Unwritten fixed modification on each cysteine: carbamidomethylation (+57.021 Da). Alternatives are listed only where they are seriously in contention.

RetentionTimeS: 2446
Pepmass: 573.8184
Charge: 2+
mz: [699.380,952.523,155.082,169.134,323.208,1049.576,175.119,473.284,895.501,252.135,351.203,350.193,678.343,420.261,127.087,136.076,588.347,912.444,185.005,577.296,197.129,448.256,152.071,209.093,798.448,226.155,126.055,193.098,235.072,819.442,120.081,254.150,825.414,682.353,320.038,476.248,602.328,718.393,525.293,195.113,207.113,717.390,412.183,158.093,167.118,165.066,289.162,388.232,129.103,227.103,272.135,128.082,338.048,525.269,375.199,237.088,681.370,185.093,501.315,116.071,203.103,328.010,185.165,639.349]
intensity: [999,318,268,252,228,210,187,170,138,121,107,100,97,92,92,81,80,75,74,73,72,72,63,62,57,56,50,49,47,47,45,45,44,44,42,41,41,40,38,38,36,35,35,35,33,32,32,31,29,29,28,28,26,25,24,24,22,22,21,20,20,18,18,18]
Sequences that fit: {"PPGPVPEGQIR": "99%"}
Molecular formula: C51H83N15O15 | Calculated mass: 1145.6193 Da | Mass error: +2.6 ppm | Matched intensity: 70% | Bond coverage: 8 of 10 | Source protein: Glutathione S-transferase omega-1 (Gsto1, O09131) | Residues: 15-25 | Termini: one end was not made by the enzyme | Residues the ladder does not order: G8-I10
Matched peaks:
mz,ion
175.12,y1 +R
473.28,y4 +GQI
602.33,y5 +E
699.38,y6 +P
350.19,y6++
798.45,y7 +V
895.50,y8 +P
952.52,y9 +G
1049.58,y10 +P
525.29,y10++
195.11,b2 +PP
252.14,b3 +G
448.26,b5 +PV
158.09,y1-NH3
681.37,y6-H2O
682.35,y6-NH3
167.12,a2
420.26,a5
127.09,PG-CO internal
155.08,PG internal
169.13,PV-CO internal
197.13,PV internal
209.09,PE-H2O internal
227.10,PE internal
254.15,GPV internal
351.20,PGPV internal
412.18,PEGQ internal
525.27,PEGQI internal
577.30,PGPVPE internal

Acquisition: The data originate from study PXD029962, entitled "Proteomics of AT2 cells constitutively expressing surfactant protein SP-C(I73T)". Source species: Mus musculus. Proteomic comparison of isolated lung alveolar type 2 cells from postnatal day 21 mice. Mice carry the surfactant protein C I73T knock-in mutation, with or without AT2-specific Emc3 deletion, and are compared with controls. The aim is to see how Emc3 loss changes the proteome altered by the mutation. Sample conditions: strain: C57BL/6J; material: isolated lung alveolar type 2 cells; genotype: wild type (WT/CreERT). The protein sample was treated with trypsin for digestion. The mass spectrometer used was Q Exactive HF, with HCD as the fragmentation method.